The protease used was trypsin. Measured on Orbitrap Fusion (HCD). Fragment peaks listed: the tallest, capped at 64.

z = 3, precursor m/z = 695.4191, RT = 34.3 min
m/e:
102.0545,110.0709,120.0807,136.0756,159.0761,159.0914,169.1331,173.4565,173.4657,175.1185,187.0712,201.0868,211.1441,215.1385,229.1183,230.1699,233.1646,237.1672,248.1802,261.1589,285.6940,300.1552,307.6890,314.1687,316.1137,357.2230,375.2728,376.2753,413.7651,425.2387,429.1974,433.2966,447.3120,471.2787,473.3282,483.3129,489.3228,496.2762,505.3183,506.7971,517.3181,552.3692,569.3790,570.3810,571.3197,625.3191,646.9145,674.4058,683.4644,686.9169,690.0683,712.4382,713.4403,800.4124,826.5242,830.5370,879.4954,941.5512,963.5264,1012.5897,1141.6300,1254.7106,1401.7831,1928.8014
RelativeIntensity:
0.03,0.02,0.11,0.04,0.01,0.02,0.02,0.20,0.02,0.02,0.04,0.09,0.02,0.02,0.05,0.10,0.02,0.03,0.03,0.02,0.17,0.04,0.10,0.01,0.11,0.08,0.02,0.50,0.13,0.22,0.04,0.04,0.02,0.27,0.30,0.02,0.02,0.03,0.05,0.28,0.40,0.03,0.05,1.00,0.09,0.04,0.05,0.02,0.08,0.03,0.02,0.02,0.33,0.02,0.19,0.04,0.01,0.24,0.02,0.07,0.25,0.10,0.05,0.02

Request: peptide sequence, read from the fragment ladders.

The 3+ precursor ion, m/z 695.4191, has neutral mass 2083.235 Da.

y series | from C-terminus | start H2O + H+ (19.018):
y1 376.2753: +357.2575 = K(+229.16)
y2 473.3282: +97.0529 = P
y3 570.3810: +97.0528 = P
y4 683.4644: +113.0834 = L/I
y5 830.5370: +147.0726 = F
What is left from the last y ion to MH+: 1253.71 = a gap, left open

b-ion ladder, read starting at the N-terminus, from a single proton (1.007):
b? 517.3181: +516.3108 = tentatively M + R, after taking off the terminal +229.16, order unknown
b? 713.4403: +196.1222 = tentatively P + V, order unknown
b? 826.5242: +113.0839 = L/I
b? 941.5512: +115.0270 = D
b? 1012.5897: +71.0385 = A
b? 1141.6300: +129.0403 = E
b? 1254.7106: +113.0806 = L/I
b? 1401.7831: +147.0725 = F

Result: (516.3108 Da)(196.1222 Da)LDAELFLPPK[TMT6plex], incomplete where a mass is shown. L stands for leucine or isoleucine, which have the same mass.

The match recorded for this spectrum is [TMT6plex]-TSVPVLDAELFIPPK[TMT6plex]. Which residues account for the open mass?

516.3108 Da is [TMT6plex]-TSV, whose residues add up to 516.311.
196.1222 Da is PV, whose residues add up to 196.121.
The peptide's calculated mass is 2083.233 Da.

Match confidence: firm
Fragment matches: y3 at 570.3810 | y1 at 376.2753 | b3 at 517.3181 | b5 at 713.4403 | y2 at 473.3282 | b9 at 1141.6300 | b7 at 941.5512 | int PVLD at 425.2387 | b6 at 826.5242 | y3^2+ at 285.6940 | imm(F) at 120.0807 | int DAE at 316.1137 | intact tag at 230.1699 | b10 at 1254.7106 | int AE at 201.0868 | y4 at 683.4644 | b8 at 1012.5897 | int LD at 229.1183 | b11 at 1401.7831 | int PVLDAE at 625.3191 | int DA at 187.0712 | int LDAE at 429.1974 | y5 at 830.5370 | int LDA at 300.1552 | y3-H2O at 552.3692 | y2^2+ at 237.1672 | imm(E) at 102.0545 | int PVLDA at 496.2762 | int LF-CO at 233.1646 | a3 at 489.3228 | int LF at 261.1589 | int IP at 211.1441 | int AEL at 314.1687 | int DA-CO at 159.0761